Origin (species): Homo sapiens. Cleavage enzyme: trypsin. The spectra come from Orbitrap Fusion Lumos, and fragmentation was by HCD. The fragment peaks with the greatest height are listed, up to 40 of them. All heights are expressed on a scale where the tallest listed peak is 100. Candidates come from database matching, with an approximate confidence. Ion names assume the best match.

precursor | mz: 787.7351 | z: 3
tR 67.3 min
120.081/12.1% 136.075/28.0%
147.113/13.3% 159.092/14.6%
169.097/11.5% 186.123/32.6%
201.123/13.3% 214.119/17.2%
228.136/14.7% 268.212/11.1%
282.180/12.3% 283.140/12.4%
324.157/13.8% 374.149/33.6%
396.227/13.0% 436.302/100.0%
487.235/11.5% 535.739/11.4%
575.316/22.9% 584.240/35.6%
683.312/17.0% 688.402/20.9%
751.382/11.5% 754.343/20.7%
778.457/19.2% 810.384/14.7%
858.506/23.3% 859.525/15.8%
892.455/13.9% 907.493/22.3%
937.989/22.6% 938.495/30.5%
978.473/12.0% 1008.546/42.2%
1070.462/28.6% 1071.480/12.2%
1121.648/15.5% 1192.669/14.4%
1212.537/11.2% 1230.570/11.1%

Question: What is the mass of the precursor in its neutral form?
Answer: Using (m/z − 1.00728) × 3, the mass is 2360.183 Da.

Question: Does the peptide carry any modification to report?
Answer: The answer is yes: carbamidomethylation on C3 and a heavy SILAC label on K21.

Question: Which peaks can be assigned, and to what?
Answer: y2 +LK[+8.0142] = 268.212; y4 +PA = 436.302; y7 +DQV = 778.457; y8 +E = 907.493; y9 +T = 1008.546; y11 +AL = 1192.669; y17 2+ = 937.989; b2 +NV = 214.119; b3 +C[+57.0215] = 374.149; b4 +L = 487.235; b7 +PPE = 810.384; b9 +ME = 1070.462; a2 = 186.123; int. PA = 169.097; int. QV = 228.136; int. PAL = 282.180; int. PPE = 324.157; int. QVPA = 396.227; int. PPEME = 584.240; int. PPEMEV = 683.312; y17 2+ M+1 = 938.495

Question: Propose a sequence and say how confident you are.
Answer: NVC[+57.0215]LPPEMEVALTEDQVPALK[+8.0142] - confident, 99%

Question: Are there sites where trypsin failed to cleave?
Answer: There are none.

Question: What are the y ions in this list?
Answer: y2, y4, y7, y8, y9, y11 and y17.